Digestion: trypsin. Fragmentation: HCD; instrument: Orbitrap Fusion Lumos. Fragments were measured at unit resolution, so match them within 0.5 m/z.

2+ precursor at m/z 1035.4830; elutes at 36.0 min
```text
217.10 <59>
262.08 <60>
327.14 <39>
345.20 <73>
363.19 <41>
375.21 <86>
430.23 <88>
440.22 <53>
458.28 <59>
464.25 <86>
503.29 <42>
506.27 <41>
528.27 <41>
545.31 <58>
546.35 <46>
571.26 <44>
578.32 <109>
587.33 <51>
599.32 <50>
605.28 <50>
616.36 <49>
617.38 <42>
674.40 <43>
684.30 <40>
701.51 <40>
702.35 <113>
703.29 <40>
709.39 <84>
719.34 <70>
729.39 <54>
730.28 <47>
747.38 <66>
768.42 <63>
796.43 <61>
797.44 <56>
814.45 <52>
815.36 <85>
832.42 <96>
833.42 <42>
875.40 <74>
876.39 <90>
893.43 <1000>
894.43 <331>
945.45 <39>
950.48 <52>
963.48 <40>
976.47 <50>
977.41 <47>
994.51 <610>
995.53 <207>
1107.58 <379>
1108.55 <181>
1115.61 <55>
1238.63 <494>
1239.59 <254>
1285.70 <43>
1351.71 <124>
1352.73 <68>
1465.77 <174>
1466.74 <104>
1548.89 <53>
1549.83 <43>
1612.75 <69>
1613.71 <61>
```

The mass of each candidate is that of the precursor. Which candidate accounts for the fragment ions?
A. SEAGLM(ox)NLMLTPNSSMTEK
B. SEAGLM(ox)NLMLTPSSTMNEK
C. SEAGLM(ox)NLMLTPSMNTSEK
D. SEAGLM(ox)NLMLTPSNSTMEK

Pick C, SEAGLM(ox)NLMLTPSMNTSEK. Number of matched b and y ions: 15 for A, 17 for B, 19 for C and 16 for D.

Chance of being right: 99%
Fragment annotation: 217.10 [b2], 327.14 [b4-H2O], 363.19 [y3], 430.23 [a5], 440.22 [b5-H2O], 458.28 [b5], 464.25 [y4], 545.31 [y10-H2O 2+], 578.32 [y5], 587.33 [b6-H2O], 605.28 [b6], 702.35 [b7-NH3], 703.29 [b7-NH3 isotope], 709.39 [y6], 719.34 [b7], 796.43 [y7], 814.45 [b8-H2O], 815.36 [b8-NH3], 832.42 [b8], 833.42 [b8 isotope], 875.40 [y8-H2O], 876.39 [y8-NH3], 893.43 [y8], 894.43 [y8 isotope], 945.45 [b9-H2O], 963.48 [b9], 976.47 [y9-H2O], 994.51 [y9], 995.53 [y9 isotope], 1107.58 [y10], 1108.55 [y10 isotope], 1238.63 [y11], 1239.59 [y11 isotope], 1351.71 [y12], 1352.73 [y12 isotope], 1465.77 [y13], 1466.74 [y13 isotope], 1612.75 [y14], 1613.71 [y14 isotope]